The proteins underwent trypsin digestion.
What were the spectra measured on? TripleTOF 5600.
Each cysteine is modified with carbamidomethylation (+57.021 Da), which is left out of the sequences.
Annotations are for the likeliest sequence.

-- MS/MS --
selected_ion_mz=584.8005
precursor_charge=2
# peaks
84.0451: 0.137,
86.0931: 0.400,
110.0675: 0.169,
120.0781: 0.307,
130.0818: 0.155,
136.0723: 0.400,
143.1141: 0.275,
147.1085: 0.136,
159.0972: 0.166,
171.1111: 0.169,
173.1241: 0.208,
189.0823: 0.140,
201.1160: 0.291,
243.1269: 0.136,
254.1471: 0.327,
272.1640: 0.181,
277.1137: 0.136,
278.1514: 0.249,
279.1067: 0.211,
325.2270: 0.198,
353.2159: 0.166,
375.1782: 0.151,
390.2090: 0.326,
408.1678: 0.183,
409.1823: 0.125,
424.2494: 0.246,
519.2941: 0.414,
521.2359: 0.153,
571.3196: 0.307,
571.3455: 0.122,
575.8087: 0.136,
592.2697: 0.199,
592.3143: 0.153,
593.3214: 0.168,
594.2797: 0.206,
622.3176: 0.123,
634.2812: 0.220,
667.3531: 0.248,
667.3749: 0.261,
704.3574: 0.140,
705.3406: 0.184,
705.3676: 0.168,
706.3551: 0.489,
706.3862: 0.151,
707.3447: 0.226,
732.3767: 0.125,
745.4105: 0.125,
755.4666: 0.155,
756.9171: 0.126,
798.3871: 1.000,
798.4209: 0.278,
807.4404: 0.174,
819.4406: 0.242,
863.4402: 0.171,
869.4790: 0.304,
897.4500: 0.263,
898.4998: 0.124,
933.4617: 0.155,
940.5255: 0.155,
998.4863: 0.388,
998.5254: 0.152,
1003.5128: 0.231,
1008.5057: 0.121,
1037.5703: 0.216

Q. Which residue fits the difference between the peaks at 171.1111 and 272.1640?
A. The observed gap, 101.0529, agrees with the residue mass of threonine (T), 101.0477.

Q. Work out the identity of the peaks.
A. 84.0451 -> imm E-H2O; 86.0931 -> imm L/I; 120.0781 -> imm F; 143.1141 -> a2; 171.1111 -> b2; 254.1471 -> b3-H2O; 272.1640 -> b3; 278.1514 -> y2; 353.2159 -> b4-H2O; 521.2359 -> int. MFEI; 575.8087 -> prec-H2O++; 667.3531 -> y5; 798.3871 -> y6; 897.4500 -> y7; 998.4863 -> y8

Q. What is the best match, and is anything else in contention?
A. GLTVMFEIMK
P(correct): 99%

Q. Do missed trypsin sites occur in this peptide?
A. Count: 0.

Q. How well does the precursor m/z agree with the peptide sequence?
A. The m/z calculates to 584.8089, so the error is -14.3 ppm.

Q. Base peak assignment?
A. At m/z 798.3871: y6, corresponding to the last 6 residues (MFEIMK), charge 1+.

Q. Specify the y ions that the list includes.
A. y2, y5, y6, y7 and y8.